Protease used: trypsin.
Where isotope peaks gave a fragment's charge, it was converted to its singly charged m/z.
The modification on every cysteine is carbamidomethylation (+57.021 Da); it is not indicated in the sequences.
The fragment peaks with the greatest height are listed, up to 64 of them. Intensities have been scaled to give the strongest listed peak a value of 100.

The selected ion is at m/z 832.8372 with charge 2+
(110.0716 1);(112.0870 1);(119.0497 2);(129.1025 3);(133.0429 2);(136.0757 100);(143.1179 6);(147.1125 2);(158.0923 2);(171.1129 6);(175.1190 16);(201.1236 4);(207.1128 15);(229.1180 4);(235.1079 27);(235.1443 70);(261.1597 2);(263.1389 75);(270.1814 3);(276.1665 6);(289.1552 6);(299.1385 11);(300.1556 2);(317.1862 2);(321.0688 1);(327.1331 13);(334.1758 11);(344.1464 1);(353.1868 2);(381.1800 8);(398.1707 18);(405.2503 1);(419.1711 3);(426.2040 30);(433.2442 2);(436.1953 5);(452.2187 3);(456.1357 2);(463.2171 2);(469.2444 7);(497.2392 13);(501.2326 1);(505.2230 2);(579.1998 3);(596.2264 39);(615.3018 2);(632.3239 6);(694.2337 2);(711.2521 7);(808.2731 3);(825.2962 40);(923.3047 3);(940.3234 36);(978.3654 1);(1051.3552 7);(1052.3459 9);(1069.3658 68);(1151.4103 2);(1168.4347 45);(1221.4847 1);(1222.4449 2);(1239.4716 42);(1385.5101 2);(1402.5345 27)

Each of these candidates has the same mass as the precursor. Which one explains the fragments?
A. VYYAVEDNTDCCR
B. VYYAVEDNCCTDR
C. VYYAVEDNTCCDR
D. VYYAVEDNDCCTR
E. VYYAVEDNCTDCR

VYYAVEDNDCCTR, choice D. b and y ion matches: 11 for A, 11 for B, 11 for C, 14 for D and 11 for E.

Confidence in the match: 99%
Assignments: immonium R-NH3 (112.0870), immonium C(cam) (133.0429), immonium Y (136.0757), int(AV-CO) (143.1179), y1-NH3 (158.0923), int(AV) (171.1129), y1 (175.1190), int(VE-CO) (201.1236), int(YA-CO) (207.1128), int(VE) (229.1180), int(YA) (235.1079), a2 (235.1443), b2 (263.1389), y2 (276.1665), int(YY-CO) (299.1385), int(AVE) (300.1556), int(CC) (321.0688), int(YY) (327.1331), int(YAV) (334.1758), int(VED) (344.1464), int(YYA) (398.1707), y3-NH3 (419.1711), b3 (426.2040), y3 (436.1953), int(YAVE) (463.2171), a4 (469.2444), b4 (497.2392), y4-NH3 (579.1998), y4 (596.2264), y5-NH3 (694.2337), y5 (711.2521), y6-NH3 (808.2731), y6 (825.2962), y7-NH3 (923.3047), y7 (940.3234), y8-H2O (1051.3552), y8-NH3 (1052.3459), y8 (1069.3658), y9-NH3 (1151.4103), y9 (1168.4347), y10-NH3 (1222.4449), y10 (1239.4716), y11-NH3 (1385.5101), y11 (1402.5345)